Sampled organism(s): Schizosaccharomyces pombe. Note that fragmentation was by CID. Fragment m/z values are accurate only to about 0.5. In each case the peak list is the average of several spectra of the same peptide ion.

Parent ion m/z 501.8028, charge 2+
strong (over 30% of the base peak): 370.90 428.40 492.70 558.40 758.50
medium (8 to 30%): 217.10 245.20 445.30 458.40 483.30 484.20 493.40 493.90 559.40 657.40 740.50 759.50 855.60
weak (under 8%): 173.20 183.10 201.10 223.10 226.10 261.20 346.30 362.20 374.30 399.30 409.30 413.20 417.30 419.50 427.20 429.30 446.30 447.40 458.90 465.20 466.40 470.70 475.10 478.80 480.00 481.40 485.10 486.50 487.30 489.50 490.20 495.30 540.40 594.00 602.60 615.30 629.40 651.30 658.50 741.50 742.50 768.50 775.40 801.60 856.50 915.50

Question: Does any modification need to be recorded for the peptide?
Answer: Nope.

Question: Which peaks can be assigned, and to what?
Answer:
261.20  y2+ +NK
374.30  y3+ +L
558.40  y5+ +IA
657.40  y6+ +V
758.50  y7+ +T
855.60  y8+ +P
428.40  y8++
245.20  b2+ +FP
346.30  b3+ +T
629.40  b6+ +VIA
742.50  b7+ +L
740.50  y7-H2O+
370.90  y7-H2O++
217.10  a2+
417.30  a4+
445.30  y4+ or b4+
492.70  precursor-H2O++
559.40  y5+ 13C
658.50  y6+ 13C
759.50  y7+ 13C

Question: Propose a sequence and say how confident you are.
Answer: FPTVIALNK
Assignment confidence: high

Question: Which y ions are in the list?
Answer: y2, y3, y5, y6, y7 and y8.

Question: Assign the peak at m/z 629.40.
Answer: m/z 629.40 is labelled b6+, which refers to the first 6 residues (FPTVIA), charge 1+.

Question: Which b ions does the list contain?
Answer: b2, b3, b6 and b7.

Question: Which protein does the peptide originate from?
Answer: Uncharacterized GTP-binding protein C428.15 (SPBC428.15, O94362), residues 221 to 229.